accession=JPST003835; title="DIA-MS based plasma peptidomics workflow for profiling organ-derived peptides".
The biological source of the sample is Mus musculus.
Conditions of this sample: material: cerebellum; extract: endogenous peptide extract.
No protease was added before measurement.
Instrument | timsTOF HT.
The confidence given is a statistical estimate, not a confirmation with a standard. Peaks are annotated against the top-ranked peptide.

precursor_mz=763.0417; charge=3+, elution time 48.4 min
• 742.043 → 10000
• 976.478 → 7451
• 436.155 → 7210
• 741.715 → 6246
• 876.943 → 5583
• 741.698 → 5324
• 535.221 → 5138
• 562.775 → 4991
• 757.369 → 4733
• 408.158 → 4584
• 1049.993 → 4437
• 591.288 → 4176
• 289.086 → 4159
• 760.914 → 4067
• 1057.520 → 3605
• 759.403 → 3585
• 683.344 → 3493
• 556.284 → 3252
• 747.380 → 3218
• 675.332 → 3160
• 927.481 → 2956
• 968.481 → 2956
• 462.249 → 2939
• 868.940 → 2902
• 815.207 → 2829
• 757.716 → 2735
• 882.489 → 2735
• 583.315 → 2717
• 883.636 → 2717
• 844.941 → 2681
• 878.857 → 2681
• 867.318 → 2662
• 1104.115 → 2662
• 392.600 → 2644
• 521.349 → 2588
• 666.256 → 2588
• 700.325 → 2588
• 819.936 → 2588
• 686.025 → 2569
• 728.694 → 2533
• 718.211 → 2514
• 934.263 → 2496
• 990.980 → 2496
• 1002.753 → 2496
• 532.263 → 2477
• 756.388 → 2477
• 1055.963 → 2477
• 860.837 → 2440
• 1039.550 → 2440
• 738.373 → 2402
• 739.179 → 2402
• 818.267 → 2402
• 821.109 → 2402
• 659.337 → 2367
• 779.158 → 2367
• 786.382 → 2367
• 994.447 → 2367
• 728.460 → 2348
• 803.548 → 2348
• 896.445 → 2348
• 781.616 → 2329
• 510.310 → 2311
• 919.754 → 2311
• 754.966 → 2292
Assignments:
289.086  b2
408.158  a3
436.155  b3
535.221  b4
562.775  y11(2+)
591.288  y12(2+)
666.256  b5
683.344  y14(2+)
738.373  y15-H2O(2+)
747.380  y15(2+)
757.369  precursor-NH3(3+)
844.941  y17-CH4SO(2+)
876.943  y17(2+)
976.478  b18(2+)
1049.993  b19(2+)
1057.520  y20(2+)
Top hit: (ac)-MDFVMKQALGGATKDMGKM(ox)LG, probability 60%; alternatively (ac)-MDFVMKQALGGATKDM(ox)GKMLG, probability 40%
Same sequence; the site is what is uncertain.
Taxon: Mus musculus